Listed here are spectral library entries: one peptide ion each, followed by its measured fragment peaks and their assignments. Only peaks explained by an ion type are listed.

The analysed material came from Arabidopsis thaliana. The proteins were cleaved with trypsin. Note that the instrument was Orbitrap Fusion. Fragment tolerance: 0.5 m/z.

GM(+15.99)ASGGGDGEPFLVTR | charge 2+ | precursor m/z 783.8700
175.14,0.12 y1
205.06,0.41 b2
258.12,0.23 b3-H2O
276.19,0.39 y2
375.29,0.17 y3
732.54,1.00 y6
733.52,0.37 y6 isotope
861.53,0.12 y7
918.57,0.54 y8
919.49,0.24 y8 isotope
1033.58,0.24 y9
1034.69,0.16 y9 isotope
1079.50,0.38 b12
1090.54,0.25 y10
1147.56,0.35 y11
1148.60,0.18 y11 isotope
1204.63,0.67 y12
1205.65,0.59 y12 isotope
1291.65,0.67 y13
1292.60,0.36 y13 isotope
1362.68,0.29 y14
1363.75,0.22 y14 isotope
Confidence: probable

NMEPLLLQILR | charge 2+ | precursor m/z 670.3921
175.13,0.04 y1
218.01,0.09 a2
229.05,0.06 b2-NH3
246.06,0.12 b2
288.20,0.03 y2
357.04,0.03 b3-H2O
375.17,0.11 b3
376.10,0.02 b3 isotope
401.31,0.02 y3
483.41,0.03 y8^2+
529.34,0.09 y4
530.24,0.02 y4 isotope
642.43,0.15 y5
643.46,0.05 y5 isotope
681.44,0.02 b6-NH3
755.51,0.15 y6
756.50,0.05 y6 isotope
868.66,0.05 y7
869.67,0.02 y7 isotope
948.66,0.03 y8-NH3
965.64,1.00 y8
966.64,0.34 y8 isotope
1076.70,0.05 y9-H2O
1077.77,0.02 y9-H2O isotope
1094.65,0.24 y9
1095.64,0.11 y9 isotope
Confidence: confident